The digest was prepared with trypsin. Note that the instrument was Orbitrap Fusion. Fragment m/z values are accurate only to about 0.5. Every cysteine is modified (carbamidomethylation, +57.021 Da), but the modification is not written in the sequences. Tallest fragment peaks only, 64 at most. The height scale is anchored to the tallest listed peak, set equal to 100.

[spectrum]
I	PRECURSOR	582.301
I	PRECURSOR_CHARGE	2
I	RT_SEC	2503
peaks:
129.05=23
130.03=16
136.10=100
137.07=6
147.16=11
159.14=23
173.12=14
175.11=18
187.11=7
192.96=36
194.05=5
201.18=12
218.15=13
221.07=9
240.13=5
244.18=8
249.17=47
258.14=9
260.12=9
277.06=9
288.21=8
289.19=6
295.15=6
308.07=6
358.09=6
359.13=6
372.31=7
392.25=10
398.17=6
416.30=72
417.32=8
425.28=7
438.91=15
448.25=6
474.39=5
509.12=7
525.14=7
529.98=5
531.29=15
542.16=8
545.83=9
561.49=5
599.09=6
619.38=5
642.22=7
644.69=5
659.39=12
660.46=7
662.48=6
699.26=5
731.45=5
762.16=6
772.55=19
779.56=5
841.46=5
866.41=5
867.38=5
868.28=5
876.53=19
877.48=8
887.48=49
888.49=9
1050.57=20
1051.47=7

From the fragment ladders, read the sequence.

At charge 2+, a precursor m/z of 582.301 gives a neutral mass of 1162.587 Da.

The y-ion series, read from the C-terminus, with a start of 19.018 (water plus a proton):
y1 147.16: +128.14 = K/Q
y2 218.15: +70.99 = A
y4 416.30: +198.15 = a gap, perhaps P + T, or V + V
y5 531.29: +114.99 = D
y6 659.39: +128.10 = K/Q
y7 772.55: +113.16 = L/I
y8 887.48: +114.93 = D
y9 1050.57: +163.09 = Y
Step from the last y ion to MH+: 113.02 = L/I

Reading the b ions from the N-terminus, with a proton (1.007) as the start:
b2 277.06: +276.05 = a gap, perhaps E + F, or E + M(+15.99), or L/I + Y
b3 392.25: +115.19 = D

What the steps support is LYDL(K/Q)D<gap 198.15>A(K/Q); they leave the rest open. Each L may be isoleucine.

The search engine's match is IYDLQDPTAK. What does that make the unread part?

- PT: calculated 198.100, observed 198.15
Total: 1162.587 Da calculated, 1162.587 Da from the precursor.

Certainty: almost certain, 99%
Peak labels: 136.10 = Y immonium, 416.30 = y4, 887.48 = y8, 249.17 = a2, 1050.57 = y9, 772.55 = y7, 531.29 = y5, 218.15 = y2, 201.18 = y2-NH3, 659.39 = y6, 147.16 = y1, 392.25 = b3, 888.49 = y8 13C, 277.06 = b2, 417.32 = y4 13C, 1051.47 = y9 13C, 660.46 = y6 13C, 731.45 = b6-NH3